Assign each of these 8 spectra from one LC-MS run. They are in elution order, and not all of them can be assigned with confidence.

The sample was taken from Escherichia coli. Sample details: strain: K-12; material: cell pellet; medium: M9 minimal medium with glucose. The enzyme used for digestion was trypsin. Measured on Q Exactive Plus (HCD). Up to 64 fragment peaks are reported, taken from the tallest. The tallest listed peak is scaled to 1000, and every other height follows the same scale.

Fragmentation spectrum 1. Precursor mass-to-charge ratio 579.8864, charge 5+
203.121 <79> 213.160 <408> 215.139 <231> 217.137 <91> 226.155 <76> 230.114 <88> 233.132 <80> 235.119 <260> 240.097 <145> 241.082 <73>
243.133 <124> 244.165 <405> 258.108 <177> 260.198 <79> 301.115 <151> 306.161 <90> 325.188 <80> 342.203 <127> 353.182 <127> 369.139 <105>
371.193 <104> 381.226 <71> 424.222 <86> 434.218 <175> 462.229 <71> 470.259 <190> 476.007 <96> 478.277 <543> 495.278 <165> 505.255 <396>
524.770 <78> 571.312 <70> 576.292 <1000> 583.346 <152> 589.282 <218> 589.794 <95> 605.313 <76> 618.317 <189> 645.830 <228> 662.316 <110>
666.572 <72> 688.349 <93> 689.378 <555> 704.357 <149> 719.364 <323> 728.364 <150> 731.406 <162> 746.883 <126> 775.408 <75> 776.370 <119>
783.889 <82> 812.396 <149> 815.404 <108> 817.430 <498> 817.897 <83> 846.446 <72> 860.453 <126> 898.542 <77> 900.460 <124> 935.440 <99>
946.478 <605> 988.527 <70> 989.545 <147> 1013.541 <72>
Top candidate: LTQEQLDNFRQEVHGN(deam)GLSSYPHPK
Estimated confidence: tentative
Other contenders: LTQEQLDN(deam)FRQEVHGNGLSSYPHPK (doubtful)
Interpreted peaks for the leading candidate: 244.165 [y2] | 381.226 [y3] | 478.277 [y4] | 815.404 [y7] | 215.139 [b2] | 226.155 [y2-H2O] | 325.188 [b3-H2O] | 353.182 [int(EQL-H2O)] | 371.193 [int(EQL)]

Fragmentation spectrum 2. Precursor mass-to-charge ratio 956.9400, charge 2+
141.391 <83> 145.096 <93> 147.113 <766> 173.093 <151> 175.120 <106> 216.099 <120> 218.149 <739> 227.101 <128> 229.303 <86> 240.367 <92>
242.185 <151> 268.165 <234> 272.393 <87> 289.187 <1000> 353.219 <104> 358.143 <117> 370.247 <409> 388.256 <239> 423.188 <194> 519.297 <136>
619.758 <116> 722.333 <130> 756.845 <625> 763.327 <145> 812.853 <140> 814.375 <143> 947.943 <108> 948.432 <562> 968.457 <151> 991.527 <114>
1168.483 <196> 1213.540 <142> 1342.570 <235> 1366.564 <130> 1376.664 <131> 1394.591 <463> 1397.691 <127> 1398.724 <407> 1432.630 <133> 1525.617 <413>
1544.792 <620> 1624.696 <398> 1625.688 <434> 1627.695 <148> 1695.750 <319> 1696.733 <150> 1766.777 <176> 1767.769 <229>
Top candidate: unknown

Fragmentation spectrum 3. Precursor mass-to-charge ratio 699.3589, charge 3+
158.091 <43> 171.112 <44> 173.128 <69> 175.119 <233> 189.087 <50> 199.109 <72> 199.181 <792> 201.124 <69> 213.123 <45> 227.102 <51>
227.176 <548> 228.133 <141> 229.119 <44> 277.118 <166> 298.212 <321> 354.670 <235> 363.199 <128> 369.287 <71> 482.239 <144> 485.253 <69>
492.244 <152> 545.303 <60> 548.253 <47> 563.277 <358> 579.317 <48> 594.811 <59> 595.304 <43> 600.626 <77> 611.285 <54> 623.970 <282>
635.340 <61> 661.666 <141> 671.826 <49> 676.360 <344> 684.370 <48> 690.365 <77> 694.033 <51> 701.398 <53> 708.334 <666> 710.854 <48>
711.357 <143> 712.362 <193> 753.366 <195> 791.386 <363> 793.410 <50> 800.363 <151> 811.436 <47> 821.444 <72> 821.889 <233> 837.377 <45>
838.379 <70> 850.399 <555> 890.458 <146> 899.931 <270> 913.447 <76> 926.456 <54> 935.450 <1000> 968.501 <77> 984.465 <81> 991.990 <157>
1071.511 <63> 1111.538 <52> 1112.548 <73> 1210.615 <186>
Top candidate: LLAVGHYLESTVDIAESTR with a sodium ion in place of a proton (+21.982 Da) (unlocalised)
Estimated confidence: fairly confident
Organism: Escherichia coli
Interpreted peaks: 175.119 [y1] | 363.199 [y3] | 492.244 [y4] | 563.277 [y5] | 676.360 [y6] | 791.386 [y7] | 890.458 [y8] | 671.826 [y12^2] | 753.366 [y13^2] | 821.889 [y14^2] | 850.399 [y15^2] | 899.931 [y16^2] | 935.450 [y17^2] | 623.970 [y17^3] | 991.990 [y18^2] | 661.666 [y18^3] | 227.176 [b2] | 298.212 [b3] | 710.854 [b13^2] | 158.091 [y1-NH3] | 926.456 [y17-H2O^2] | 594.811 [b11-H2O^2] | 199.181 [a2] | 171.112 [int(AV)] | 173.128 [int(TV-CO)] | 189.087 [int(ST)] | 201.124 [int(TV)] | 228.133 [int(AVG)] | 229.119 [int(DI)]

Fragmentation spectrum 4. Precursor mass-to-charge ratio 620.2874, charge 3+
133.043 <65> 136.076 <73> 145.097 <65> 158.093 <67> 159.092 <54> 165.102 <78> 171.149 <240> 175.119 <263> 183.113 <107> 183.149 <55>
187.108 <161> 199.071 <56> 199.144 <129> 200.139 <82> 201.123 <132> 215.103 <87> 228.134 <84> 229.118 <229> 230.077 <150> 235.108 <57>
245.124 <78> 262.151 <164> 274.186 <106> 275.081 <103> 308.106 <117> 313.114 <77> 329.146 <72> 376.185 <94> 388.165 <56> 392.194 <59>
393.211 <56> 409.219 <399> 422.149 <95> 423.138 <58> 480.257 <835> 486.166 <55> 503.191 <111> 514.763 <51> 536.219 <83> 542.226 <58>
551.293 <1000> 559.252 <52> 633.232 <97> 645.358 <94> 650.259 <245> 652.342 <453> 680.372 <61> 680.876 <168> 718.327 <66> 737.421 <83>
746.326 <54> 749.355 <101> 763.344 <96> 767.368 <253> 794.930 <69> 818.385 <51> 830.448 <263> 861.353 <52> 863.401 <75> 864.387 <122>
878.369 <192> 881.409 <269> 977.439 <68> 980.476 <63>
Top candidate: LDFC(cam)NLDVNDTAAFSR via the M+1 peak
Estimated confidence: confident
Elemental formula: C79H120N22O28S
Matched intensity: 74%
Bond coverage: 14 of 15
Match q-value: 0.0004
Organism: Escherichia coli
Interpreted peaks: 175.119 [y1] | 262.151 [y2] | 409.219 [y3] | 480.257 [y4] | 551.293 [y5] | 652.342 [y6] | 767.368 [y7] | 881.409 [y8] | 980.476 [y9] | 229.118 [b2] | 376.185 [b3] | 536.219 [b4] | 650.259 [b5] | 763.344 [b6] | 878.369 [b7] | 977.439 [b8] | 158.093 [y1-NH3] | 245.124 [y2-NH3] | 392.194 [y3-NH3] | 749.355 [y7-H2O] | 863.401 [y8-H2O] | 864.387 [y8-NH3] | 633.232 [b5-NH3] | 201.123 [a2] | 187.108 [int(DV-CO)] | 200.139 [int(NL-CO)] | 215.103 [int(DV)] | 228.134 [int(NL)] | 230.077 [int(ND)] | 235.108 [int(FS)] | 275.081 [int(C(cam)N)] | 308.106 [int(FC(cam))] | 329.146 [int(DVN)] | 388.165 [int(C(cam)NL)] | 422.149 [int(FC(cam)N)] | 503.191 [int(C(cam)NLD)] | 133.043 [C(cam) immonium]

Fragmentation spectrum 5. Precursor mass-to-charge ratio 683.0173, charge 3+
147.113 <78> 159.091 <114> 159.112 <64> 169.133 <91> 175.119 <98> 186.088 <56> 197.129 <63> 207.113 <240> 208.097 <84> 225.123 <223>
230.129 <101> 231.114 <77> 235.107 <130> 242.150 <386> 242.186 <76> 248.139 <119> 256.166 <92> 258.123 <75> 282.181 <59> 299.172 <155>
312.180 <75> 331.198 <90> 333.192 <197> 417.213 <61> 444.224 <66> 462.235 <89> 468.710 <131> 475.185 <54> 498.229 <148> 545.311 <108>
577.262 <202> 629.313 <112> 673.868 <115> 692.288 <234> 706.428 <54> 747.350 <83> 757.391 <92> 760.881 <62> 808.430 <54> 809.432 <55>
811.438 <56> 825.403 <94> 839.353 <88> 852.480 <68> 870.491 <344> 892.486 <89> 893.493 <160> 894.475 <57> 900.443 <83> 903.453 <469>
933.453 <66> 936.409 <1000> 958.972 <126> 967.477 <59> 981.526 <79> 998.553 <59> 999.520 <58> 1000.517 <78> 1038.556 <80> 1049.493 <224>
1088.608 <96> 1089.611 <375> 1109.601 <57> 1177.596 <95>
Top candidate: IQGVETELKIPFN(deam)DEWK
Estimated confidence: confident
Elemental formula: C94H143N21O30
Matched intensity: 52%
Bond coverage: 14 of 16
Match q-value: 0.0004
Organism: Escherichia coli
Interpreted peaks: 147.113 [y1] | 333.192 [y2] | 462.235 [y3] | 577.262 [y4] | 692.288 [y5] | 839.353 [y6] | 936.409 [y7] | 468.710 [y7^2] | 1049.493 [y8] | 1177.596 [y9] | 760.881 [y12^2] | 825.403 [y13^2] | 903.453 [y15^2] | 967.477 [y16^2] | 242.150 [b2] | 299.172 [b3] | 998.553 [b9] | 444.224 [y3-H2O] | 958.972 [y16-NH3^2] | 225.123 [b2-NH3] | 981.526 [b9-NH3] | 186.088 [int(QG)] | 242.186 [int(LK)] | 475.185 [int(PFN(deam)D)] | 159.091 [W immonium]

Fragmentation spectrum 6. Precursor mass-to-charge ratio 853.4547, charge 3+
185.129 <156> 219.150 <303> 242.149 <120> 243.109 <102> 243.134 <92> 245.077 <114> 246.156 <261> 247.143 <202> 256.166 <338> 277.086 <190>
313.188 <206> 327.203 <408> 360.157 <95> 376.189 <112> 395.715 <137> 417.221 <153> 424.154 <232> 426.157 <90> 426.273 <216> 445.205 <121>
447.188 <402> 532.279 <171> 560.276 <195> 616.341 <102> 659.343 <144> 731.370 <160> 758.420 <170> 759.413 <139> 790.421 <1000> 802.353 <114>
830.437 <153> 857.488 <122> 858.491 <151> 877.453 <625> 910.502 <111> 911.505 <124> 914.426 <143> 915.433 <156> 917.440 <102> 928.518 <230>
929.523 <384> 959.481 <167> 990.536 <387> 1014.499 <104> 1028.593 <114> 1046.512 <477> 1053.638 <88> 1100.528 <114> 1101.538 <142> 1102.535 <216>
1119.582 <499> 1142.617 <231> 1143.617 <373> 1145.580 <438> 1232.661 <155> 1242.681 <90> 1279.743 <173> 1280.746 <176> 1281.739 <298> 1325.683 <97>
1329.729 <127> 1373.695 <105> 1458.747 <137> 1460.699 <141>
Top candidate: AIAAVGAENIATNQIELSPYLQNR via the M+2 peak
Estimated confidence: fairly confident
Elemental formula: C111H182N32O37
Matched intensity: 33%
Bond coverage: 11 of 23
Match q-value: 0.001
Organism: Escherichia coli
Interpreted peaks: 417.221 [y3] | 790.421 [y6] | 395.715 [y6^2] | 877.453 [y7] | 990.536 [y8] | 1119.582 [y9] | 1232.661 [y10] | 185.129 [b2] | 256.166 [b3] | 327.203 [b4] | 426.273 [b5] | 910.502 [b10] | 242.149 [int(AAV)] | 911.505 [b10 isotope]

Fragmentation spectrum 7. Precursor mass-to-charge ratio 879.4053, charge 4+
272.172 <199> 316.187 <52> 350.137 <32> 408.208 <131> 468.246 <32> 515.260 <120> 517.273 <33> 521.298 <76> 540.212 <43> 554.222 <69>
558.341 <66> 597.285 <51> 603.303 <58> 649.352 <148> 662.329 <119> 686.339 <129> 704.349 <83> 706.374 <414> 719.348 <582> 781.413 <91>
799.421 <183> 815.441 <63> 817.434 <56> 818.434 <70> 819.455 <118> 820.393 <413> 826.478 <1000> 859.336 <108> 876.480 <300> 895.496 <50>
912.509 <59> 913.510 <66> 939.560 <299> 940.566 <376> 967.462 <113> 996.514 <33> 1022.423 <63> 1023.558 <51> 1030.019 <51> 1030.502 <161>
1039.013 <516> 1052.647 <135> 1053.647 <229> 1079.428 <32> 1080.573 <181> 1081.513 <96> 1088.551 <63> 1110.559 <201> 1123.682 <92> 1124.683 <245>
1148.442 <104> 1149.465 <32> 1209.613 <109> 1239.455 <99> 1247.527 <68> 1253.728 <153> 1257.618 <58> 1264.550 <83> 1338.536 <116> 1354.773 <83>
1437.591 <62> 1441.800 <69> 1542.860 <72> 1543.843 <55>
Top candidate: SGLNDDEQYGC(cam)VVPPIHLSSTYNFTGFNEPR via the M+1 peak
Estimated confidence: fairly confident
Elemental formula: C154H225N41O52S
Matched intensity: 33%
Bond coverage: 13 of 30
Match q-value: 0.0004
Organism: Escherichia coli
Interpreted peaks: 272.172 [y2] | 515.260 [y4] | 662.329 [y5] | 719.348 [y6] | 820.393 [y7] | 967.462 [y8] | 1081.513 [y9] | 1039.013 [y18^2] | 1088.551 [y19^2] | 859.336 [b8] | 1022.423 [b9] | 1079.428 [b10] | 1239.455 [b11] | 1338.536 [b12] | 1437.591 [b13] | 1030.019 [y18-H2O^2] | 1030.502 [y18-NH3^2] | 558.341 [int(PPIHL)]

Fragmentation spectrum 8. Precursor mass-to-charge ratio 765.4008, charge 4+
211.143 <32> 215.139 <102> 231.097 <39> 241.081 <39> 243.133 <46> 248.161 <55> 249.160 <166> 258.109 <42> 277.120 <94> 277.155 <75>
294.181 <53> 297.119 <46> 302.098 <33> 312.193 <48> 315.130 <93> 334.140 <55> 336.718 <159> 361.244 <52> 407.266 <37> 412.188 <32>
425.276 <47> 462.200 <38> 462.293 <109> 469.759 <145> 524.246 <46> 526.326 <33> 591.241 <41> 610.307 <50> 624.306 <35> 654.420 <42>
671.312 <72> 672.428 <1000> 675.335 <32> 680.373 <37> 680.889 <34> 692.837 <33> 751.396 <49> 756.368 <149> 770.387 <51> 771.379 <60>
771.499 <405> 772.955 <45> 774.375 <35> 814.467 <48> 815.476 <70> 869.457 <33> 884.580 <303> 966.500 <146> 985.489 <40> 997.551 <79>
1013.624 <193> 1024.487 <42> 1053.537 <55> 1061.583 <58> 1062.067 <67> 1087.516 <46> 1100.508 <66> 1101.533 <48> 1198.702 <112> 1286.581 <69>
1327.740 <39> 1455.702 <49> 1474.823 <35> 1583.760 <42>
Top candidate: YIEVHNPLSTTEAQFEGQEIVPITLTK via the M+1 peak
Estimated confidence: confident
Elemental formula: C138H217N33O45
Matched intensity: 74%
Bond coverage: 16 of 26
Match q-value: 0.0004
Organism: Escherichia coli
Interpreted peaks: 248.161 [y2] | 361.244 [y3] | 462.293 [y4] | 672.428 [y6] | 336.718 [y6^2] | 771.499 [y7] | 884.580 [y8] | 1013.624 [y9] | 1198.702 [y11] | 1327.740 [y12] | 1474.823 [y13] | 277.155 [b2] | 756.368 [b6] | 966.500 [b8] | 1053.537 [b9] | 692.837 [b12^2] | 1455.702 [b13] | 1583.760 [b14] | 1087.516 [b19^2] | 654.420 [y6-H2O] | 624.306 [b5-H2O] | 249.160 [a2] | 211.143 [int(PL)] | 215.139 [int(IT)] | 231.097 [int(TE)] | 243.133 [int(IE)] | 258.109 [int(QE)] | 277.120 [int(FE)] | 294.181 [int(PIT-H2O)] | 297.119 [int(EGQ-H2O)] | 312.193 [int(PIT)] | 315.130 [int(EGQ)] | 334.140 [int(FEG)] | 425.276 [int(PITL)] | 462.200 [int(QFEG)] | 526.326 [int(PITLT)]